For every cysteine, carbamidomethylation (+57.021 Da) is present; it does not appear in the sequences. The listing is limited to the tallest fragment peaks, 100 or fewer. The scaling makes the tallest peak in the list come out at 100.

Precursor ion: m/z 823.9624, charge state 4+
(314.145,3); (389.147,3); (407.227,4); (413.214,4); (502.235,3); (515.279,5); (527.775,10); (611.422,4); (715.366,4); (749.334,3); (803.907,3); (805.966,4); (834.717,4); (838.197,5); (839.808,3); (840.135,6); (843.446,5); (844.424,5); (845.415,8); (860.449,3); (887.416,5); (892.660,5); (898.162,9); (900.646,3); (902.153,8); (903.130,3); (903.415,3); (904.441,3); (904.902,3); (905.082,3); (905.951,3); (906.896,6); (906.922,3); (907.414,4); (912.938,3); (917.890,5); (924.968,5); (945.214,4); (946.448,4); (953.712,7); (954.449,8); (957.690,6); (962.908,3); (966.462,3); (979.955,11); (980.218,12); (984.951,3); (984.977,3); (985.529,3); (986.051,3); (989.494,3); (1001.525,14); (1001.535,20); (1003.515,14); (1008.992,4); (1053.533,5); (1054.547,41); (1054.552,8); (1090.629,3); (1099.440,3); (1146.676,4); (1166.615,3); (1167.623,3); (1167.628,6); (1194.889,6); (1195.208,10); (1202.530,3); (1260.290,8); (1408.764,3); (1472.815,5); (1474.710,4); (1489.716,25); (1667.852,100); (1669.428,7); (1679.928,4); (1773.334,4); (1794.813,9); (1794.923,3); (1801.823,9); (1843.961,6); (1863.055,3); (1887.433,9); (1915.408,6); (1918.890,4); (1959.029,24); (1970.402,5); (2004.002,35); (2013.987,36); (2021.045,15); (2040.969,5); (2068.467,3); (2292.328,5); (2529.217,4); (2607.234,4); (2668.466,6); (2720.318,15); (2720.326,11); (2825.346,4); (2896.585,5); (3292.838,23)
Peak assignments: 1054.55 = b11-NH3, 1001.53 = y11, 1195.21 = b25(2+), 2668.47 = y29, 2292.33 = b24, 2896.59 = y31, 1679.93 = y18-H2O, 1146.68 = b24(2+), 805.97 = y17(2+), 1408.76 = y15-NH3
Best match: IIGIDLGTSNSAAAVVISGKPTIIPSAEGISVGGK [60%]; other [40%]
Measured neutral mass: 3291.820 Da

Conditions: Sample origin: Cuniculiplasma divulgatum. The sample: strain: S5 (JCM 30642T); material: cells; medium: modified DSMZ medium 88. The proteins underwent trypsin digestion.